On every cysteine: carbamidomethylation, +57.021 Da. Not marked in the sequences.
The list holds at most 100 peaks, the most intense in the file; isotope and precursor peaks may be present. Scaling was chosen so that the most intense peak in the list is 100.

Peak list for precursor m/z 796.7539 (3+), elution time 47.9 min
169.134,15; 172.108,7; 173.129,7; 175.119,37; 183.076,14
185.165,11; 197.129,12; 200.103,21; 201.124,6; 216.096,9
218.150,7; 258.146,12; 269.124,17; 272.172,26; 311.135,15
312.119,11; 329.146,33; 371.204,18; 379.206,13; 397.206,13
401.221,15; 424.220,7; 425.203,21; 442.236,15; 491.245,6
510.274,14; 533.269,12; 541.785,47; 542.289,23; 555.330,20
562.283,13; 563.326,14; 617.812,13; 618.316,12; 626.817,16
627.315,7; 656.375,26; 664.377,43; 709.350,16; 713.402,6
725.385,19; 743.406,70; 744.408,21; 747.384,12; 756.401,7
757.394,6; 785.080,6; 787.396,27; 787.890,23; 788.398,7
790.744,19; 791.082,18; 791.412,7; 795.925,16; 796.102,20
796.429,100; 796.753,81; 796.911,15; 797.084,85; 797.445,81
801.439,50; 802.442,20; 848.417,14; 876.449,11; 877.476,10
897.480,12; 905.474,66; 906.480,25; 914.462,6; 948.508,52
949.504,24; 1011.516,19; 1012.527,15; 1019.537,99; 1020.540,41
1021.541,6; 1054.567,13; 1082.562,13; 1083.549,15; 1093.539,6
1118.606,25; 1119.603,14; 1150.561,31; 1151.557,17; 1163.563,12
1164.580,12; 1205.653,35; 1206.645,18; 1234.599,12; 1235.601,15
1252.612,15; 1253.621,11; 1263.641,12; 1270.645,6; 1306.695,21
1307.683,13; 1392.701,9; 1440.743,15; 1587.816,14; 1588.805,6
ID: RVDAITSPGNATSVAFHTAIGFR
Est. probability: 99%
Modifications: none
Chemical formula: C105H166N32O32
Calculated monoisotopic mass: 2387.2346 Da
Precursor error: +2.2 ppm
Share of listed intensity explained: 56%
Bond coverage: 17 of 22
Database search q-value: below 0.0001
Fragment matches:
m/z 175.119: y(1)+
m/z 379.206: y(3)+
m/z 563.326: y(5)+
m/z 664.377: y(6)+
m/z 801.439: y(7)+
m/z 401.221: y(7)++
m/z 948.508: y(8)+
m/z 1019.537: y(9)+
m/z 510.274: y(9)++
m/z 1118.606: y(10)+
m/z 1205.653: y(11)+
m/z 1306.695: y(12)+
m/z 371.204: b(3)+
m/z 442.236: b(4)+
m/z 555.330: b(5)+
m/z 656.375: b(6)+
m/z 743.406: b(7)+
m/z 897.480: b(9)+
m/z 1011.516: b(10)+
m/z 1082.562: b(11)+
m/z 541.785: b(11)++
m/z 1270.645: b(13)+
m/z 1440.743: b(15)+
m/z 1587.816: b(16)+
m/z 725.385: b(7)-H2O+
m/z 533.269: b(11)-NH3++
m/z 1252.612: b(13)-H2O+
m/z 626.817: b(13)-H2O++
m/z 1054.567: a(11)+
m/z 790.744: parent-H2O+++
m/z 796.753: parent+++
m/z 258.146: internal-SVA
m/z 269.124: internal-PGN
m/z 542.289: b(11)++ isotope
m/z 627.315: b(13)-H2O++ isotope
m/z 744.408: b(7)+ isotope
m/z 791.082: parent-H2O+++ isotope
m/z 791.412: parent-H2O+++ 2nd isotope
m/z 797.084: parent+++ isotope
m/z 802.442: y(7)+ isotope
m/z 949.504: y(8)+ isotope
m/z 1012.527: b(10)+ isotope
m/z 1020.540: y(9)+ isotope
m/z 1021.541: y(9)+ 2nd isotope
m/z 1119.603: y(10)+ isotope
m/z 1253.621: b(13)-H2O+ isotope
Probable co-eluting peptide: QAEIMNPVFASADAK (2+, m/z 796.39): b(2)+ 200.103, y(2)+ 218.150, b(3)+ 329.146, y(5)+ 491.245, y(6)+ 562.283, y(7)+ 709.350, y(9)+ 905.474, y(11)+ 1150.561, y(12)+ 1263.641

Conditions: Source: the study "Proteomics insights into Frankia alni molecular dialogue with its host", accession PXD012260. In terms of species, the sample is from Frankia alni ACN14a. The peptides come from proteins digested with trypsin. The data come from Q Exactive.